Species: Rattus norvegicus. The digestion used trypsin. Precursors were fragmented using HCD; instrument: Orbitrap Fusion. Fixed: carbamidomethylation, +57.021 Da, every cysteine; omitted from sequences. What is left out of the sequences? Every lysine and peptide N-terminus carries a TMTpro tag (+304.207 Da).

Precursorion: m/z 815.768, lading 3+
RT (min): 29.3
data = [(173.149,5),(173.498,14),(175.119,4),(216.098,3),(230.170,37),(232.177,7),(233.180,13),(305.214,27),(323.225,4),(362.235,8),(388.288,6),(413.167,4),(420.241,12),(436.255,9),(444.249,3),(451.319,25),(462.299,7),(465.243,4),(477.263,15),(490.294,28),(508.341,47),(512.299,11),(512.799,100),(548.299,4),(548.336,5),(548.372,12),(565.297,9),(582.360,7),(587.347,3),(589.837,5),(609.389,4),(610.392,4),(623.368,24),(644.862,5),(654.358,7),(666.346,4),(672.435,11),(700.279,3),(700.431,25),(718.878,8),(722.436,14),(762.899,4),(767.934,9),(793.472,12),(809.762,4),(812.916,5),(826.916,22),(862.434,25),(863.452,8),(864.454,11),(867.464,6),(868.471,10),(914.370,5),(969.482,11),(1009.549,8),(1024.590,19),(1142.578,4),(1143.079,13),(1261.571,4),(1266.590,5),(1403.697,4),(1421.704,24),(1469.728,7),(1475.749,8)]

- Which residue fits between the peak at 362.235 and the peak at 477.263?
  The gap amounts to 115.028; the matching residue is aspartate (D) at residue mass 115.027.

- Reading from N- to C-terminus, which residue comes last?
  Residue: lysine (K).

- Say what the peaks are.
  y1 +K 451.32, y2 +G 508.34, y3 +D 623.37, y4 +V 722.44, y5 +A 793.47, y7 +SE 1009.55, y11 1421.70, b1 +G 362.24, b2 +D 477.26, b4 +KD 1024.59, b4²⁺ 512.80, b6²⁺ +PG 589.84, b7²⁺ +E 654.36, b8²⁺ +E 718.88, b10²⁺ +SE 826.92, b11²⁺ +A 862.43, b13²⁺ +VD 969.48, y11-H2O 1403.70, precursor-H2O³⁺ 809.76, internal-PGEE 413.17, internal-DK 548.34, intact tag 305.21

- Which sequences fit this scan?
    GDKDPGEESEAVDGK - very strong, 99%